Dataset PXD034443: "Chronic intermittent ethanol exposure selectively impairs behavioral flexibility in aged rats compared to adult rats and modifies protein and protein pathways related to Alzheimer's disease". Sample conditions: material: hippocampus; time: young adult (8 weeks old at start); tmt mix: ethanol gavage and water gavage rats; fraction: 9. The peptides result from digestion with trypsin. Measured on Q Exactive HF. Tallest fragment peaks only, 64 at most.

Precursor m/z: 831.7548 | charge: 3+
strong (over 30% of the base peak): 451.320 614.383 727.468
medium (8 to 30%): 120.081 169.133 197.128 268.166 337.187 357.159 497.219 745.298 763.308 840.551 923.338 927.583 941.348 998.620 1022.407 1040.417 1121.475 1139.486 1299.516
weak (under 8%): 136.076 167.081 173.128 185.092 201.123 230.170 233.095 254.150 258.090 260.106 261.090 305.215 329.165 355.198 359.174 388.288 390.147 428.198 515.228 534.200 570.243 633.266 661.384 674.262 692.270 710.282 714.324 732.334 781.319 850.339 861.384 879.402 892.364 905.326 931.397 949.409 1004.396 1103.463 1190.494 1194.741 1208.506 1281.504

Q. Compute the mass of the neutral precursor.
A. The m/z less the proton mass (1.00728), all multiplied by 3, is 2492.243 Da.

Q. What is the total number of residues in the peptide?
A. 20 amino acid residues.

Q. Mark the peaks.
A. 451.320 [y1 +K[TMTpro]]; 614.383 [y2 +Y]; 727.468 [y3 +L]; 840.551 [y4 +I]; 927.583 [y5 +S]; 998.620 [y6 +A]; 1194.741 [y8 +PV]; 261.090 [b2 +EM]; 710.282 [b7]; 781.319 [b8 +A]; 941.348 [b9 +C[Carbamidomethyl]]; 1040.417 [b10 +V]; 1139.486 [b11 +V]; 1299.516 [b12 +C[Carbamidomethyl]]; 390.147 [b3-H2O]; 534.200 [b5-H2O]; 692.270 [b7-H2O]; 763.308 [b8-H2O]; 923.338 [b9-H2O]; 1022.407 [b10-H2O]; 1121.475 [b11-H2O]; 1281.504 [b12-H2O]; 233.095 [a2]; 169.133 [PV-CO internal]; 173.128 [SI-CO internal]; 197.128 [PV internal]; 201.123 [SI internal]; 258.090 [C[Carbamidomethyl]P internal]; 260.106 [C[Carbamidomethyl]V internal]; 268.166 [PVA internal]; 355.198 [PVAS internal]; 357.159 [VC[Carbamidomethyl]P internal]; 359.174 [C[Carbamidomethyl]VV internal]; 428.198 [C[Carbamidomethyl]PVA internal]; 120.081 [imm(F)]; 136.076 [imm(Y)]; 305.215 [tag ion]

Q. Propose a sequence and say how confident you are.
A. {"EMFGSGTAC[Carbamidomethyl]VVC[Carbamidomethyl]PVASILYK[TMTpro]": "near certain"}